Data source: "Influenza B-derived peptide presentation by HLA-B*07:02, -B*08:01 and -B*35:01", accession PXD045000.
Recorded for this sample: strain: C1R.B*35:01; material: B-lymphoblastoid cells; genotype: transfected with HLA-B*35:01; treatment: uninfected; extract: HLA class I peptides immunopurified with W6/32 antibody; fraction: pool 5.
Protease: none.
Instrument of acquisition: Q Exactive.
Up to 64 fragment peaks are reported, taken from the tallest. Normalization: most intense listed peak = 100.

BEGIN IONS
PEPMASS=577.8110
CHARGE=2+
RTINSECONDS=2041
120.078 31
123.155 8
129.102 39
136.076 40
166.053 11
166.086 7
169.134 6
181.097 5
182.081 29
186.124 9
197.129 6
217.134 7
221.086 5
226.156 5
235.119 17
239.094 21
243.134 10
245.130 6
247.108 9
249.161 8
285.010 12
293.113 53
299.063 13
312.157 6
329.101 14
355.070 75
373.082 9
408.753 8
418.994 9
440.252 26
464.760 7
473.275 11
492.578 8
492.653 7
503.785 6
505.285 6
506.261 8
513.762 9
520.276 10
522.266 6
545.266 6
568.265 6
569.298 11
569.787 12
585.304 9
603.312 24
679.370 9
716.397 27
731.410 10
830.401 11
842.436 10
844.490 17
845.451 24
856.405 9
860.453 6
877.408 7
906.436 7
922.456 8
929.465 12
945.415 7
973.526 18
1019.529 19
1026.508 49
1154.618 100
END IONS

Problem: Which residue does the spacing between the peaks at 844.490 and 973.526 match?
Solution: With a residue mass of 129.043, glutamate (E) matches the gap of 129.036.

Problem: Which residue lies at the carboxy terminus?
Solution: Y, tyrosine.

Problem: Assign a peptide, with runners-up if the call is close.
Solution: KPVDKYIEY
How sure: very high

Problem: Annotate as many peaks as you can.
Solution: 136.076 (immonium Y) | 182.081 (y1) | 226.156 (b2) | 293.113 (y2-18) | 312.157 (PVD internal) | 440.252 (b4) | 506.261 (VDKY internal) | 513.762 (y8(2+)) | 520.276 (DKYI internal) | 569.298 (prec-17(2+)) | 603.312 (PVDKY internal) | 716.397 (PVDKYI internal) | 731.410 (b6) | 830.401 (y6) | 844.490 (b7) | 929.465 (y7) | 973.526 (b8) | 1026.508 (y8) | 1154.618 (prec)

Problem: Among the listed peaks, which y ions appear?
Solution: y1, y6, y7 and y8.

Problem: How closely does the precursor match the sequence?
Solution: Calc. m/z 577.8082, error +4.8 ppm.